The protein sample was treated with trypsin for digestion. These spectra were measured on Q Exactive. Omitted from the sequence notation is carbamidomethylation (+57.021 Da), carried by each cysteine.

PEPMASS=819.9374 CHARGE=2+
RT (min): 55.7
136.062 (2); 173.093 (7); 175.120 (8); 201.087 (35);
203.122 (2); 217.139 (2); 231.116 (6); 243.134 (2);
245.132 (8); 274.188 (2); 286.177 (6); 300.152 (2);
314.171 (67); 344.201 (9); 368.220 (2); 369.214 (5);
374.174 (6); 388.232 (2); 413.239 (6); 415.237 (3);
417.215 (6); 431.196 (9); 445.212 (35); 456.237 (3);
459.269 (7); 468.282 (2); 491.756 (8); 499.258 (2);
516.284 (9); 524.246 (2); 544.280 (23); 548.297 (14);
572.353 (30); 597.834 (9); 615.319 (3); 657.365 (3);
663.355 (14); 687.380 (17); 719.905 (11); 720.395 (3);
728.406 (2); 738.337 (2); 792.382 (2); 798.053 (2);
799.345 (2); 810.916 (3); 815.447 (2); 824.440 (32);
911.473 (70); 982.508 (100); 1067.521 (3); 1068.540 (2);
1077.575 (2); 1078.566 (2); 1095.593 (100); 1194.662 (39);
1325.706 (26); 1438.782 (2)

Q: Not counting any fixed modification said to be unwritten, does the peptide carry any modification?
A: No, nothing to report.

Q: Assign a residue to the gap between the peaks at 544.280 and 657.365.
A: The separation is 113.085, consistent with leucine or isoleucine (L/I) at residue mass 113.084.

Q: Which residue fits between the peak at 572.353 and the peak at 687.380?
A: The gap amounts to 115.027; the matching residue is aspartate (D) at residue mass 115.027.

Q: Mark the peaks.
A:
175.120	y1
274.188	y2
388.232	y3
459.269	y4
572.353	y5
687.380	y6
824.440	y7
911.473	y8
456.237	y8^2+
982.508	y9
491.756	y9^2+
1095.593	y10
548.297	y10^2+
1194.662	y11
597.834	y11^2+
1325.706	y12
663.355	y12^2+
1438.782	y13
201.087	b2
314.171	b3
445.212	b4
544.280	b5
657.365	b6
728.406	b7
1067.521	b10
1077.575	y10-H2O
1078.566	y10-NH3
173.093	a2
286.177	a3
417.215	a4
516.284	a5
203.122	int. MV-CO
217.139	int. IM-CO
231.116	int. MV
243.134	int. EI
245.132	int. IM
344.201	int. IMV
374.174	int. EIM
415.237	int. MVLA

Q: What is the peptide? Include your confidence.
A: AEIMVLASHDLANVR, 99%

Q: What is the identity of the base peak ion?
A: m/z 982.508 corresponds to y9, i.e. the last 9 residues (ASHDLANVR), charge 1+.

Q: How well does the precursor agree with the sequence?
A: A theoretical m/z of 819.9352 puts the error at +2.6 ppm.

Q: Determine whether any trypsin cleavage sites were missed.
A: None present.